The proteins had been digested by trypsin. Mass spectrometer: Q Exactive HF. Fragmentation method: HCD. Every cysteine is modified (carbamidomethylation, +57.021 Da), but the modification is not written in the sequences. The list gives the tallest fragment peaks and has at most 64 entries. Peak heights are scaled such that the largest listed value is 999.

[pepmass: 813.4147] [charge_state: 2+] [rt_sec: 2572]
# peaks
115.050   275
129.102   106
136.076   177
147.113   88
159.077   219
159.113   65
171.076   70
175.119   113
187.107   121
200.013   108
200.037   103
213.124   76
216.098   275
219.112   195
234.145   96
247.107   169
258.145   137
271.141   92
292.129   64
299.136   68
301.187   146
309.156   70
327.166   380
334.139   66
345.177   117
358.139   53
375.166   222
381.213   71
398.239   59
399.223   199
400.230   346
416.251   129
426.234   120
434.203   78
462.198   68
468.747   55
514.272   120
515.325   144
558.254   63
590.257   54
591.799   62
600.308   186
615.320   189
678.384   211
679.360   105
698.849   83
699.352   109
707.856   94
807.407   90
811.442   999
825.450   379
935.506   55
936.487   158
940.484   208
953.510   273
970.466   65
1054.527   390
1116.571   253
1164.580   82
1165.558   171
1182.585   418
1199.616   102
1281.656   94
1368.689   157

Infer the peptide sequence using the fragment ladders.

The neutral mass of the precursor (m/z 813.4147, 2+) is 1624.815 Da.

y series, read from the C-terminus, beginning at water plus a proton (19.018):
y1 175.119: +156.101 = R
y3 400.230: +225.111 = maybe P + Q; order not shown
y4 514.272: +114.042 = N
y5 615.320: +101.048 = T
y7 811.442: +196.122 = maybe P + V; order not shown
y8 940.484: +129.042 = E
y9 1054.527: +114.043 = N
y10 1182.585: +128.058 = Q
y11 1281.656: +99.071 = V
y12 1368.689: +87.033 = S
From the final y ion to the whole peptide (MH+): 257.13 = maybe A + W, or E + K, or R + T; order not shown

The b series goes from the N-terminus, and its starting value is a proton (1.007):
b2 159.077: +158.070 = maybe A + S, or G + T; order not shown
b3 258.145: +99.068 = V
b4 345.177: +87.032 = S

Reading, N- to C-terminus: <gap 158.070>VSVQNE<gap 196.122>TN<gap 225.111>R (unresolved stretches are given as masses).

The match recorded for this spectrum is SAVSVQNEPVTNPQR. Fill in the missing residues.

158.070 Da is SA, whose residues add up to 158.069.
196.122 Da is PV, whose residues add up to 196.121.
225.111 Da is PQ, whose residues add up to 225.111.
Calculated mass 1624.817 Da; observed 1624.815 Da.

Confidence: 0.99
Annotation:
159.077	b2
159.113	int VS-CO
175.119	y1
187.107	int VS
216.098	int TN
258.145	b3
327.166	b4-H2O
345.177	b4
400.230	y3
426.234	b5-H2O
514.272	y4
591.799	y10++
615.320	y5
811.442	y7
940.484	y8
1054.527	y9
1164.580	y10-H2O
1165.558	y10-NH3
1182.585	y10
1281.656	y11
1368.689	y12